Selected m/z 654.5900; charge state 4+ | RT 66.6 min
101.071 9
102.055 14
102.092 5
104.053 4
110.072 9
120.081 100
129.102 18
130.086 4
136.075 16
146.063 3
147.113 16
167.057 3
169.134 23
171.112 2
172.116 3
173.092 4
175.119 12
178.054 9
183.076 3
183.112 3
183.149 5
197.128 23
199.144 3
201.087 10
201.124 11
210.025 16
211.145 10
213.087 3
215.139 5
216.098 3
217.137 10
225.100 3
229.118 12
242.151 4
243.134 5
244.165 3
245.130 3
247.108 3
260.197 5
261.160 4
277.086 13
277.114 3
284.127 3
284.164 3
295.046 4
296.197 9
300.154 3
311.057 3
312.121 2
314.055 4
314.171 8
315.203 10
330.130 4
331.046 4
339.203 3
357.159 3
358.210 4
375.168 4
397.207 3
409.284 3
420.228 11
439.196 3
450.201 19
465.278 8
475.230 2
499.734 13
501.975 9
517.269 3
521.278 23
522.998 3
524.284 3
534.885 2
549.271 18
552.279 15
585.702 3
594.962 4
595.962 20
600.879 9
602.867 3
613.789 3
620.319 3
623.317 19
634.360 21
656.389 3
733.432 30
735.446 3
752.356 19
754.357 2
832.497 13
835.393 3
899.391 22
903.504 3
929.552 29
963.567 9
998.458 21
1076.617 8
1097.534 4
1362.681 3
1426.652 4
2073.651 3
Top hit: HSVDLAEM[+15.9949]VVEAEIFPVVLTC[+57.0215]LK [99%]
Backbone bonds with an ion: 19 of 22 | Taxon: Homo sapiens
Peak annotations:
102.055	imm. E
104.053	imm. M
110.072	imm. H
120.081	imm. F
129.102	y1-H2O
130.086	y1-NH3
147.113	y1
169.134	int(PV-CO)
173.092	int(AE-CO)
183.076	int(AE-H2O)
197.128	int(PV)
199.144	int(VV)
201.087	int(AE)
201.124	int(DL-CO)
215.139	int(LT)
225.100	b2
229.118	int(DL)
243.134	int(EI)
245.130	int(FP)
260.197	y2
261.160	int(IF)
277.086	int(EM[+15.9949])
296.197	int(PVV)
300.154	int(DLA)
312.121	int(EAE-H2O)
314.171	int(LAE)
330.130	int(EAE)
357.159	int(LTC[+57.0215]-H2O)
358.210	y6-H2O 2+
375.168	int(LTC[+57.0215])
409.284	int(PVVL)
420.228	y3
439.196	b4
450.201	b8 2+
465.278	y8 2+
499.734	b9 2+
521.278	y4
524.284	a5
549.271	b10 2+
552.279	b5
613.789	b11 2+
623.317	b6
634.360	y5
733.432	y6
752.356	b7
832.497	y7
835.393	b8-CH4SO
899.391	b8
929.552	y8
998.458	b9
1076.617	y9
1097.534	b10
1426.652	b13

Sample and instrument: The sample was sourced from Homo sapiens. Sample conditions: material: ejaculated spermatozoa. Digestion protease: trypsin. Fragmentation type: HCD.